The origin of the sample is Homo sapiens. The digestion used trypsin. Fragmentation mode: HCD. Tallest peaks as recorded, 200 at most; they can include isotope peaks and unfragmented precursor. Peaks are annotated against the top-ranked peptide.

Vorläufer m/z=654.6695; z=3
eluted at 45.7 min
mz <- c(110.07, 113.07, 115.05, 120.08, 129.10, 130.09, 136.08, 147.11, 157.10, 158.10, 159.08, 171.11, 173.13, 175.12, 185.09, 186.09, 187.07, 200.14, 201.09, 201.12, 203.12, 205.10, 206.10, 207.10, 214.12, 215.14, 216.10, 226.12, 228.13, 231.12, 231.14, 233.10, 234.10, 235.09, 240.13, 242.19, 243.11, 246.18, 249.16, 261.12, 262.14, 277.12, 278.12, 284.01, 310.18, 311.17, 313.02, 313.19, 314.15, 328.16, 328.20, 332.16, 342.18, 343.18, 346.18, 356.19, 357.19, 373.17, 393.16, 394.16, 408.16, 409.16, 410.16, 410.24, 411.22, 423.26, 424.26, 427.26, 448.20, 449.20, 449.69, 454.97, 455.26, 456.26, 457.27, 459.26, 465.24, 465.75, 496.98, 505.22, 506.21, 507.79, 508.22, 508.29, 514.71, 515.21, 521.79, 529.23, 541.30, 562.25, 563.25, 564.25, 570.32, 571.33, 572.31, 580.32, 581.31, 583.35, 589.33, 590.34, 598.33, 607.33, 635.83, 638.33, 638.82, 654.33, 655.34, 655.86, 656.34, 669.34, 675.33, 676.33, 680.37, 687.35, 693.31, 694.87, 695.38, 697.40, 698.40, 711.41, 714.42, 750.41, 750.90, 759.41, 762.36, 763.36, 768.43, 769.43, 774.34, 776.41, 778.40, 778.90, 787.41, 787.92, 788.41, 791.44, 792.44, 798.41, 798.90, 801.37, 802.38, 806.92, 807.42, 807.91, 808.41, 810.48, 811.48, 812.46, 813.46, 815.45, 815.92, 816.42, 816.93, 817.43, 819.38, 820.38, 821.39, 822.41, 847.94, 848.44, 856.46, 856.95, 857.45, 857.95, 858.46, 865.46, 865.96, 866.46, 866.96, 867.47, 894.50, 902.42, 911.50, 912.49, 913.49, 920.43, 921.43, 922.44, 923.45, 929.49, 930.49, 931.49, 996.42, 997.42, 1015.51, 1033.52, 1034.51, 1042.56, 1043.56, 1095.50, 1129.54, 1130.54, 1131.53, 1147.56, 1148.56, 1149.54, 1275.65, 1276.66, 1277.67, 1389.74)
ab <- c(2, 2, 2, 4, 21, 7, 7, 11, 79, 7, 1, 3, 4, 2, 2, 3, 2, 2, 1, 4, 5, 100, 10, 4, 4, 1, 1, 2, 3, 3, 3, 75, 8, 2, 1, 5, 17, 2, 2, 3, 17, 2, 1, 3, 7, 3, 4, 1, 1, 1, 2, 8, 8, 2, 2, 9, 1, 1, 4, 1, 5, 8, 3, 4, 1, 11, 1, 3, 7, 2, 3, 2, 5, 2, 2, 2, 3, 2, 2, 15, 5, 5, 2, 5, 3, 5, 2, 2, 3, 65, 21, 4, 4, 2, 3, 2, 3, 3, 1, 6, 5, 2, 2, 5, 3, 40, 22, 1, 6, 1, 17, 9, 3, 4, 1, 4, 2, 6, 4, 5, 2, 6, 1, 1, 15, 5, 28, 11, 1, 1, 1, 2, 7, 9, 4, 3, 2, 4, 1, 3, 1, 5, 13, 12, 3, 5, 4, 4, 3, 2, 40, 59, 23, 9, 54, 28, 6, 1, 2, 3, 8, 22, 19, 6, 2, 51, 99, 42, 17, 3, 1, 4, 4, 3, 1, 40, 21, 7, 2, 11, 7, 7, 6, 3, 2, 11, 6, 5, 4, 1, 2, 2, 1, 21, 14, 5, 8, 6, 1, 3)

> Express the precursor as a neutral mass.
1960.987 Da, which is the difference m/z − 1.00728 multiplied by 3.

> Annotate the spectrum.
y1 147.11, y2 262.14, y4 448.20, y5 505.22, y6 562.25, y7 675.33, y8 762.36, y9 819.38, y10 920.43, y11 1033.52, y12 1147.56, y13 1275.65, y13 2+ 638.33, y14 2+ 694.87, y16 2+ 787.41, y17 2+ 815.92, y18 2+ 865.46, b2 233.10, b3 332.16, b7 687.35, b8 815.45, b9 929.49, b9 2+ 465.24, b10 1042.56, b10 2+ 521.79, b11 2+ 572.31, y1-H2O 129.10, y1-NH3 130.09, y3-H2O 373.17, y9-H2O 801.37, y10-H2O 902.42, y11-H2O 1015.51, y12-H2O 1129.54, y12-NH3 1130.54, y16-H2O 2+ 778.40, y16-NH3 2+ 778.90, y17-H2O 2+ 806.92, y17-NH3 2+ 807.42, y18-H2O 2+ 856.46, y18-NH3 2+ 856.95, b3-H2O 314.15, b7-H2O 669.34, b8-NH3 798.41, a2 205.10, internal GG 115.05, internal VG 157.10, internal TG 159.08, internal LG 171.11, internal SL-CO 173.13, internal GQ 186.09, internal GE 187.07, internal NL-CO 200.14, internal SL 201.12, internal MV-CO 203.12, internal VGG 214.12, internal LT 215.14, internal NL 228.13, internal MV 231.12, internal LK 242.19, internal GGQ 243.11, internal VGGQ 342.18, internal GGQL 356.19, internal GQLK 427.26, internal VG M+1 158.10, a2 M+1 206.10, b2 M+1 234.10, internal VGGQ M+1 343.18, internal GGQL M+1 357.19, y4 M+1 449.20, b9 2+ M+1 465.75, y6 M+1 563.25, y6 M+2 564.25, y7 M+1 676.33, y8 M+1 763.36, y16 2+ M+1 787.92, y16 2+ M+2 788.41, y9-H2O M+1 802.38, y17-NH3 2+ M+1 807.91, y17-NH3 2+ M+2 808.41, y17 2+ M+1 816.42, y17 2+ M+2 816.93, y17 2+ M+3 817.43, y9 M+1 820.38, y9 M+2 821.39, y18-NH3 2+ M+1 857.45, y18-NH3 2+ M+2 857.95, y18 2+ M+1 865.96, y18 2+ M+2 866.46, y18 2+ M+3 866.96, y10 M+1 921.43, y10 M+2 922.44, b9 M+1 930.49, b9 M+2 931.49, y11 M+1 1034.51, b10 M+1 1043.56, y12 M+1 1148.56, y13 M+1 1276.66, y13 M+2 1277.67

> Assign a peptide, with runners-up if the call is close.
1. TMVGGQLKNLTGSLGGGEDK (prob. 99%)

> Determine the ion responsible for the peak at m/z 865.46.
Peak m/z 865.46 -> y18 2+: the last 18 residues (VGGQLKNLTGSLGGGEDK), charge 2+.

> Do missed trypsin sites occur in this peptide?
1 missed: after K8.

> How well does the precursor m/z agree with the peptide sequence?
By calculation the m/z is 654.6702, which means an error of -1.1 ppm.